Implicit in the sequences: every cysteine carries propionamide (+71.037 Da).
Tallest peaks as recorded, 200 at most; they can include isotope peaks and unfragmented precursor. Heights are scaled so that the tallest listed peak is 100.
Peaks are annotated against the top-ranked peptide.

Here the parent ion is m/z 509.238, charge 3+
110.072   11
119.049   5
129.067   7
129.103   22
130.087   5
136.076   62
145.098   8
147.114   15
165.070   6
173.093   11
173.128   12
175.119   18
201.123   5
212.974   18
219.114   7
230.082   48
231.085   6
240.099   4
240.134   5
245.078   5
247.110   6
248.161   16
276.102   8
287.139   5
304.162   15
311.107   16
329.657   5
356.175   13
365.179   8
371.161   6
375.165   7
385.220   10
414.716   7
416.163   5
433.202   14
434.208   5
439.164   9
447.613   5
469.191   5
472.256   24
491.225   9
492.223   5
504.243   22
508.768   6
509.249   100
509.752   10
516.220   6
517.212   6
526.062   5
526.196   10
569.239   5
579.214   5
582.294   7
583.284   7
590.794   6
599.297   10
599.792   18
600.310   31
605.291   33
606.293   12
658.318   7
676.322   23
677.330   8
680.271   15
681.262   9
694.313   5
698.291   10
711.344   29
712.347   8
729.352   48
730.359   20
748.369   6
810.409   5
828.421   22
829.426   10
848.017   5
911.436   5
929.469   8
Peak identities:
147.114 y1
248.161 y2
385.220 y3
472.256 y4
600.310 y5
729.352 y6
365.179 y6^2
828.421 y7
414.716 y7^2
929.469 y8
311.107 b2
439.164 b3
526.196 b4
698.291 b6
129.103 y1-18
130.087 y1-17
582.294 y5-18
583.284 y5-17
711.344 y6-18
356.175 y6-18^2
810.409 y7-18
599.297 y11-18^2
599.792 y11-17^2
247.110 b2-64
375.165 b3-64
680.271 b6-18
681.262 b6-17
145.098 internal-AT-28
173.093 internal-AT
173.128 internal-TV-28
201.123 internal-TV
276.102 internal-M(ox)Q
110.072 H immonium
136.076 Y immonium
712.347 y6-18 isotope
730.359 y6 isotope
829.426 y7 isotope
Peptide: YM(ox)QSATVEQSHTK
Reliability: high
Alternatives: none in contention
Intensity explained: 53%
Bond coverage: 11 of 12
Source protein: Semaphorin-4D (SEMA4D, A0A3Q1LQU8)
Organism: Bos taurus
Neutral mass: 1524.692 Da
Residues the ladder does not order: Y1-M2

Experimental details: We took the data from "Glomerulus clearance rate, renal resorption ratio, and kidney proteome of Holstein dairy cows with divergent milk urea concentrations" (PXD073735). Organism: Bos taurus. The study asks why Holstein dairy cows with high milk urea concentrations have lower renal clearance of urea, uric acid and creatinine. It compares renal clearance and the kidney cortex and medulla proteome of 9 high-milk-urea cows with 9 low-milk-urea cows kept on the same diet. Recorded for this sample: strain: German Holstein; material: kidney cortex and medulla; medium: total mixed ration, 15% crude protein. The protease used was trypsin. Run on Q Exactive HF.